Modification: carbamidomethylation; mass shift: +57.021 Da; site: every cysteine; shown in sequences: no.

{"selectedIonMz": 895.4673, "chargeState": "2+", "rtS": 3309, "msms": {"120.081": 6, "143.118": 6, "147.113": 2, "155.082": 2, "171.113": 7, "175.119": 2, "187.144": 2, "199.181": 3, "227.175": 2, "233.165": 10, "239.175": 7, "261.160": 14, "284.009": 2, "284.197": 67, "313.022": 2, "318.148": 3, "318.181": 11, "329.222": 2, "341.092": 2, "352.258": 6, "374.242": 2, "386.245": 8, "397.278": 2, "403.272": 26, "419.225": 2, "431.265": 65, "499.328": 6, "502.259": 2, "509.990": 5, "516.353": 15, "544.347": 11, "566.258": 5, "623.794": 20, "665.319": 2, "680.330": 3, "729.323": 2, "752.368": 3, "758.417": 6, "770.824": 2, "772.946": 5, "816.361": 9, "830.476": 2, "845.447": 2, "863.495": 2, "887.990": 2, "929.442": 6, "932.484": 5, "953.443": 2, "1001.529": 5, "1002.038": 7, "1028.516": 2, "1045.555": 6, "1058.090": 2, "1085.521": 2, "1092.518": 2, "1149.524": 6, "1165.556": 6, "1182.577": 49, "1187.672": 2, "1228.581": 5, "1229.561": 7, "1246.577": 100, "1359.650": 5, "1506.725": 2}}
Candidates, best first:
1) GIIFIPGYLSYM[Oxidation]NGTK (high, 99%)
Calculated mass: 1788.9120 Da
Share of listed intensity explained: 79%
Species: Homo sapiens
Observed mass: 1788.920 Da
Peak annotations: 1246.577 y11+ | 284.197 b3+ | 431.265 b4+ | 1182.577 y11-CH4SO+ | 403.272 a4+ | 623.794 y11++ | 516.353 a5+ | 261.160 IF internal | 544.347 b5+ | 233.165 IF-CO internal | 816.361 y7+ | 1229.561 y11-NH3+ | 171.113 b2+ | 143.118 a2+ | 1149.524 y10+ | 929.442 y8+ | 120.081 immonium F | 1359.650 y12+ | 1228.581 y11-H2O+ | 566.258 y5+ | 199.181 II-CO internal | 680.330 y12++ | 1092.518 y9+ | 419.225 y4+ | 1085.521 y10-CH4SO+ | 227.175 II internal | 729.323 y6+ | 155.082 PG internal | 1506.725 y13+ | 502.259 y5-CH4SO+ | 147.113 y1+ | 374.242 IIF internal

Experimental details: Organism: Homo sapiens. Ions fragmented via HCD.